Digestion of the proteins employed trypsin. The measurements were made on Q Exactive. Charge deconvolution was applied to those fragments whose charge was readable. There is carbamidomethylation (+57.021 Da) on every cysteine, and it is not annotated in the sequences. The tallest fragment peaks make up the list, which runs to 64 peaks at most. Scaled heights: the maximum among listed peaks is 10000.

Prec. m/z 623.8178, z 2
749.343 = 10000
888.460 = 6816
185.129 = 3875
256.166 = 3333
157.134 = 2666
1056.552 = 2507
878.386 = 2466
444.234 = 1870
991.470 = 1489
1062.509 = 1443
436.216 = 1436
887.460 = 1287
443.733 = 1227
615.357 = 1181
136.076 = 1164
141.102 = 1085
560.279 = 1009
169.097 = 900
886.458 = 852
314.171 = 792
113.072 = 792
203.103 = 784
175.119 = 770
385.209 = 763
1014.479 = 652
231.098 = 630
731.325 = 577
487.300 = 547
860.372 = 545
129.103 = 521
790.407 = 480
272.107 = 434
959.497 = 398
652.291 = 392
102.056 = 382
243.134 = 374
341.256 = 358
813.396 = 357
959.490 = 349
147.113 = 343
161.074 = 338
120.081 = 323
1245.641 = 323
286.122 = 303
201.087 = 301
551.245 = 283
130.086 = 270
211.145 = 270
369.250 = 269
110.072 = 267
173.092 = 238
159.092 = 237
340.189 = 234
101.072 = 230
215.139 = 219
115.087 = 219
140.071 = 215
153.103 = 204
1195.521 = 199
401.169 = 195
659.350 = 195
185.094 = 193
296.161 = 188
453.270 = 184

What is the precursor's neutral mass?
1245.621 Da, calculated as (m/z − 1.00728) × 2.

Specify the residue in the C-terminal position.
Arginine, written R.

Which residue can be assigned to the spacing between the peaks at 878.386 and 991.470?
The step is 113.084; leucine or isoleucine (L/I) has residue mass 113.084 and matches it.

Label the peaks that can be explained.
175.12 = y1, 436.22 = y4, 551.25 = y5, 652.29 = y6, 749.34 = y7, 878.39 = y8, 991.47 = y9, 1062.51 = y10, 185.13 = b2, 256.17 = b3, 369.25 = b4, 860.37 = y8-H2O, 157.13 = a2, 341.26 = a4, 215.14 = internal LE-CO, 243.13 = internal LE, 296.16 = internal ALE-H2O, 314.17 = internal ALE, 340.19 = internal LEP, 401.17 = internal PTDS, 102.06 = Imm-E

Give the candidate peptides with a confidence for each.
ALALEPTDSSSR
Chance of being right: 99%

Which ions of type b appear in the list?
b2, b3 and b4.

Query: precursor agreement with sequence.
We calculate m/z 623.8173, so the error is +0.8 ppm.

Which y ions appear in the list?
y1, y4, y5, y6, y7, y8, y9 and y10.